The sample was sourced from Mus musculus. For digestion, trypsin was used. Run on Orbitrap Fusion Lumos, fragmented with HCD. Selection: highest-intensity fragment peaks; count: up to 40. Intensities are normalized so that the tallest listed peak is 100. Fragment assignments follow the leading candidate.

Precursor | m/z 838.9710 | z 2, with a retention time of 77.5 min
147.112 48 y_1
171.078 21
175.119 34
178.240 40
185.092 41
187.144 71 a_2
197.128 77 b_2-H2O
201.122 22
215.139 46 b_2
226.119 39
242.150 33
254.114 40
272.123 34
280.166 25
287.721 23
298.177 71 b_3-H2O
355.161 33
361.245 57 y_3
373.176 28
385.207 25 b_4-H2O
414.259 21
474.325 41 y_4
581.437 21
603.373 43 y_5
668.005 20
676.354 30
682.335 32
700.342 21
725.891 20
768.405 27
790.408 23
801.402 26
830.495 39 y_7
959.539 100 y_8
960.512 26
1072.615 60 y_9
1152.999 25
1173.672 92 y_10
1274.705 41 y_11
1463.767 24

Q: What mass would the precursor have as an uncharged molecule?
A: 1675.927 Da; that is (m/z − 1.00728) times 2.

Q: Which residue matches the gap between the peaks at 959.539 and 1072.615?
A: The distance between the peaks is 113.076, which fits the residue mass of leucine or isoleucine (L/I), 113.084.

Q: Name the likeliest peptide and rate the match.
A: LTTSTTIENIEITIK
Probability: 0.99
Alternatives: none

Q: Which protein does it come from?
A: Gamma-adducin (Add3, Q9QYB5), residues 649 to 663.

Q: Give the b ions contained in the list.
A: b2.

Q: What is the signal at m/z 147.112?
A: The peak at m/z 147.112 is y_1: the last residue (K), charge 1+.

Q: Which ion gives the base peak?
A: Assignment for m/z 959.539: y_8, i.e. the last 8 residues (ENIEITIK), charge 1+.